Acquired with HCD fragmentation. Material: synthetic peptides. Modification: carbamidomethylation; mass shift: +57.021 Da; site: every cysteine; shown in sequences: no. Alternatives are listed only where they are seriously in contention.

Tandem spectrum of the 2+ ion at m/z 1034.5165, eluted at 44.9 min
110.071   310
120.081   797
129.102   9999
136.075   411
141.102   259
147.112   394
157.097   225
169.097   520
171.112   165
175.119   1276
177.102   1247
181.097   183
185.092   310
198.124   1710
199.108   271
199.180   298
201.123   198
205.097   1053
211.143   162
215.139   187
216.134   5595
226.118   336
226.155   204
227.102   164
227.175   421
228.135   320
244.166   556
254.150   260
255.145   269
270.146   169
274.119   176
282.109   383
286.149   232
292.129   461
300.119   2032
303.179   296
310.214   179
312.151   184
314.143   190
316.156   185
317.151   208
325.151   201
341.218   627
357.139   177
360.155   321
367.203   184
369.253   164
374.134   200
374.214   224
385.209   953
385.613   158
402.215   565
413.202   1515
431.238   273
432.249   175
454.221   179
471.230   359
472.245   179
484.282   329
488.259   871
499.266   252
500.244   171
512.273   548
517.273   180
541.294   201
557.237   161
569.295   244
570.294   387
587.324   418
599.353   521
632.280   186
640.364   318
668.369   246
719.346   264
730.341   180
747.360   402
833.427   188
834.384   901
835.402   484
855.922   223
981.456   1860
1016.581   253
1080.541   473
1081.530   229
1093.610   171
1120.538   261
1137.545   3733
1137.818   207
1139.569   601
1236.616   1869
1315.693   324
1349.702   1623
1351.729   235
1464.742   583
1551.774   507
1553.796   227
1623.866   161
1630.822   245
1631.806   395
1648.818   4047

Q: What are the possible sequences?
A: GFSKPSDLVGVFSCVGGAGAR
How sure: 0.99

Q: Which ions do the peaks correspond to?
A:
m/z 175.119: y1 +R
m/z 303.179: y3 +GA
m/z 374.214: y4 +A
m/z 431.238: y5 +G
m/z 488.259: y6 +G
m/z 587.324: y7 +V
m/z 747.360: y8 +C
m/z 834.384: y9 +S
m/z 981.456: y10 +F
m/z 1080.541: y11 +V
m/z 1137.545: y12 +G
m/z 1236.616: y13 +V
m/z 1349.702: y14 +L
m/z 1464.742: y15 +D
m/z 1551.774: y16 +S
m/z 1648.818: y17 +P
m/z 205.097: b2 +GF
m/z 292.129: b3 +S
m/z 517.273: b5 +KP
m/z 719.346: b7 +SD
m/z 286.149: y3-17
m/z 471.230: y6-17
m/z 570.294: y7-17
m/z 730.341: y8-17
m/z 1120.538: y12-17
m/z 1630.822: y17-18
m/z 1631.806: y17-17
m/z 274.119: b3-18
m/z 402.215: b4-18
m/z 499.266: b5-18
m/z 500.244: b5-17
m/z 177.102: a2
m/z 129.102: internal VG-28
m/z 157.097: internal VG
m/z 185.092: internal PS
m/z 198.124: internal SK-18
m/z 216.134: internal SK
m/z 226.155: internal KP
m/z 282.109: internal PSD-18
m/z 300.119: internal PSD
m/z 369.253: internal LVGV
m/z 385.209: internal DLVG
m/z 413.202: internal PSDL
m/z 512.273: internal PSDLV
m/z 569.295: internal PSDLVG
m/z 120.081: Imm-F

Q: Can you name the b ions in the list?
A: b2, b3, b5 and b7.